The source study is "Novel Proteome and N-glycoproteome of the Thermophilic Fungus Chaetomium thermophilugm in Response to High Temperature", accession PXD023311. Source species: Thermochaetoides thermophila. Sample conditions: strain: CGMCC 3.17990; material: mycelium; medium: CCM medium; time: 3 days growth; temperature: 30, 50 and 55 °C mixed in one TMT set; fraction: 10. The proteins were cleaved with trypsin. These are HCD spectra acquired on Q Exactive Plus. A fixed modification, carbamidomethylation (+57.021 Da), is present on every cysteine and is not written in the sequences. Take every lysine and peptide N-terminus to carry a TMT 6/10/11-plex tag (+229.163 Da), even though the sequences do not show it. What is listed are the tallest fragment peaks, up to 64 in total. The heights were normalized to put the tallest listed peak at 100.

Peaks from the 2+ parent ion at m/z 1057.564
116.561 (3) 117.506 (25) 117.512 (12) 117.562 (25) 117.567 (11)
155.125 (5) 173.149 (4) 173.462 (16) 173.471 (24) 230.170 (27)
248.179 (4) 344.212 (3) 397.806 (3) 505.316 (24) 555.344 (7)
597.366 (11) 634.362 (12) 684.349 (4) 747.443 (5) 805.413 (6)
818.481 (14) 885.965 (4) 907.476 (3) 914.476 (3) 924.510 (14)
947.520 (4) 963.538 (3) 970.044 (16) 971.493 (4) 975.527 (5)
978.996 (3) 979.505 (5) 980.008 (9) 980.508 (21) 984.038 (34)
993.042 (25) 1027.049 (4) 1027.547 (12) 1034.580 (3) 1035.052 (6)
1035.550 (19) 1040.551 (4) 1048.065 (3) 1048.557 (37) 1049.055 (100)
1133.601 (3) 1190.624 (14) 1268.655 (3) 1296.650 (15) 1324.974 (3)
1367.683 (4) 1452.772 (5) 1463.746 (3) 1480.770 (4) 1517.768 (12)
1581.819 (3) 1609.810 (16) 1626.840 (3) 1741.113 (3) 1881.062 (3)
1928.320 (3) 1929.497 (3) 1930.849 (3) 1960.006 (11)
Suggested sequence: GGPRPTEGWEALEKE [0.99]
Modifications: only the fixed ones; Theoretical neutral mass: 2113.1210 Da; Intensity explained: 56%; Order not fixed by the main ion series: P3-R4, P5-E7
Peak labels: 505.32 -> y2 | 634.36 -> y3 | 747.44 -> y4 | 818.48 -> y5 | 947.52 -> y6 | 1133.60 -> y7 | 1190.62 -> y8 | 1517.77 -> y11 | 885.97 -> y13^2 | 914.48 -> y14^2 | 344.21 -> b2 | 597.37 -> b4 | 924.51 -> b7 | 1296.65 -> b10 | 1367.68 -> b11 | 684.35 -> b11^2 | 1480.77 -> b12 | 1609.81 -> b13 | 805.41 -> b13^2 | 984.04 -> b14^2 | 907.48 -> b7-17 | 1463.75 -> b12-17 | 975.53 -> b14-17^2 | 1268.66 -> a10 | 1452.77 -> a12 | 1581.82 -> a13 | 1048.56 -> parent-18^2 | 1049.06 -> parent-17^2 | 230.17 -> tag ion